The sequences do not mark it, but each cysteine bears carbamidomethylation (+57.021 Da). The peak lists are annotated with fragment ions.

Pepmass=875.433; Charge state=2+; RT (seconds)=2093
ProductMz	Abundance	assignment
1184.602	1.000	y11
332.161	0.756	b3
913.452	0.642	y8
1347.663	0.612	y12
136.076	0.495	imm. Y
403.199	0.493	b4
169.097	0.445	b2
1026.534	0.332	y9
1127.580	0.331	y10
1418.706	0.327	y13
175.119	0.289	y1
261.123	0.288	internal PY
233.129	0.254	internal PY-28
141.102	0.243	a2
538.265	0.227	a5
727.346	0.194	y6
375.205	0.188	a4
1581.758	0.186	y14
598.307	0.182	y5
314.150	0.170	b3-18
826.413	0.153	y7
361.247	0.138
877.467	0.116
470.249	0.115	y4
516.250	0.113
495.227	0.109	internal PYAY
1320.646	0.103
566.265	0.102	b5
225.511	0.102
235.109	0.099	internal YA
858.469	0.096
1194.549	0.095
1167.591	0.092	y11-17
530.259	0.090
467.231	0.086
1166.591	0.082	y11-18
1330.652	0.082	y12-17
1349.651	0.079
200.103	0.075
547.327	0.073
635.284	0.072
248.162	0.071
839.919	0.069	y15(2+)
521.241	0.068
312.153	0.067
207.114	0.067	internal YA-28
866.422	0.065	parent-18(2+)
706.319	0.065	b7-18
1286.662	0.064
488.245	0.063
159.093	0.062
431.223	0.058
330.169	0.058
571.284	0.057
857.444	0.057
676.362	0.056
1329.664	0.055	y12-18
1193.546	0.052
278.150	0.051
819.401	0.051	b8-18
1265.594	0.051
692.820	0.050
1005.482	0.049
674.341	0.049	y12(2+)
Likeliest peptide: APYAYGTLSVEQGTHR (confidence 99%)
Elemental formula: C77H116N22O25
Theoretical neutral mass: 1748.8482 Da
Cleavages seen: 13 of 15
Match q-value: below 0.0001
Taxon: Streptomyces peucetius
Neutral mass: 1748.851 Da

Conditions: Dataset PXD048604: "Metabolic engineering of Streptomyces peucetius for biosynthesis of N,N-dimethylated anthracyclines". organism=Streptomyces peucetius subsp. caesius. For digestion, trypsin was used. Precursors were fragmented using HCD; instrument: Q Exactive HF.